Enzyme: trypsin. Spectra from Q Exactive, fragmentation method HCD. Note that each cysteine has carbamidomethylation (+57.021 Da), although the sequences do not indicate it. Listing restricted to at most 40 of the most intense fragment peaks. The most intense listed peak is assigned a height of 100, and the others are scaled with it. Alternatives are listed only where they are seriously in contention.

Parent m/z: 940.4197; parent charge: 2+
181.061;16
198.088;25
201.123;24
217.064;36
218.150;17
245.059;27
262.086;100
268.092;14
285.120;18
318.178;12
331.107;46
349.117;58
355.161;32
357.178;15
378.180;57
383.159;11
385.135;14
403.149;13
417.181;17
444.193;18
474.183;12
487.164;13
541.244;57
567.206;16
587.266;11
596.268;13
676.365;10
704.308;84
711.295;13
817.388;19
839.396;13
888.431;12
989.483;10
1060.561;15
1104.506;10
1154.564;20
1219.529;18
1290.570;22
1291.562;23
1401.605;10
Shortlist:
#1 M[+15.9949]NSLQADDTAIYYCAK (confidence 0.99)
Molecular formula: C79H122N20O29S2
Cleavages seen: 12 of 15
Neutral mass: 1878.825 Da
Interpreted peaks: 218.150 y2; 378.180 y3; 541.244 y4; 704.308 y5; 817.388 y6; 888.431 y7; 989.483 y8; 1104.506 y9; 1219.529 y10; 1290.570 y11; 262.086 b2; 349.117 b3; 201.123 y2-NH3; 1401.605 y12-NH3; 198.088 b2-CH4SO; 245.059 b2-NH3; 285.120 b3-CH4SO; 331.107 b3-H2O; 444.193 b4-H2O; 403.149 ADDT internal; 487.164 YYC internal